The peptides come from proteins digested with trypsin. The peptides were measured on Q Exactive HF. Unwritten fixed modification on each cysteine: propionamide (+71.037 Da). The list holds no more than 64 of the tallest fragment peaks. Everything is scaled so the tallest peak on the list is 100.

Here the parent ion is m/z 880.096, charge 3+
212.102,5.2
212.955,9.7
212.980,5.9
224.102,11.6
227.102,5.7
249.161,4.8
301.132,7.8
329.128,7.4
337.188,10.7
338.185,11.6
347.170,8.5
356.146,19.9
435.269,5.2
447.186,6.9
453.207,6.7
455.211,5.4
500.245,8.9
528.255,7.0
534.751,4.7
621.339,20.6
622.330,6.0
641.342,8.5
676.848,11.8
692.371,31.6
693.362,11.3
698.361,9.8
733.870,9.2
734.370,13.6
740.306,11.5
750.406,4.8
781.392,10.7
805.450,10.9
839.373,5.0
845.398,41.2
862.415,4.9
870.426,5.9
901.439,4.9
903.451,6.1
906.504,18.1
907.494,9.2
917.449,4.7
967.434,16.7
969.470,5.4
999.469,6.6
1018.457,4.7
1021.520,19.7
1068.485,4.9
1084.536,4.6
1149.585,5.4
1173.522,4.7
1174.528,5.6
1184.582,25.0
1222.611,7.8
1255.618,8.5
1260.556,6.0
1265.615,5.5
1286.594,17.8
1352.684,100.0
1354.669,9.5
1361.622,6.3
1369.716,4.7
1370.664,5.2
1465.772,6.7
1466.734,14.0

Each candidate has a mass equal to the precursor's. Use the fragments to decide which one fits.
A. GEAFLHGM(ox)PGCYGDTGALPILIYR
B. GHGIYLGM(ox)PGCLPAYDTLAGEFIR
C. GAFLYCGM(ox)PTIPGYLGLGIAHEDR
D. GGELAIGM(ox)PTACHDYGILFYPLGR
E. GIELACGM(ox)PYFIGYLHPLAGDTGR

The answer is B. How many b and y ions does each candidate match? 1 for A, 20 for B, 2 for C, 0 for D and 1 for E.

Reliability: firm
Matched peaks:
435.269: y3
621.339: y5
692.371: y6
805.450: y7
906.504: y8
1021.520: y9
1184.582: y10
1255.618: y11
1352.684: y12
676.848: y12++
1465.772: y13
1222.611: y22++
528.255: b5
641.342: b6
698.361: b7
845.398: b8
999.469: b10
500.245: b10++
1173.522: b11
1286.594: b12
329.128: PGC internal
447.186: PAYD internal
1174.528: b11 M+1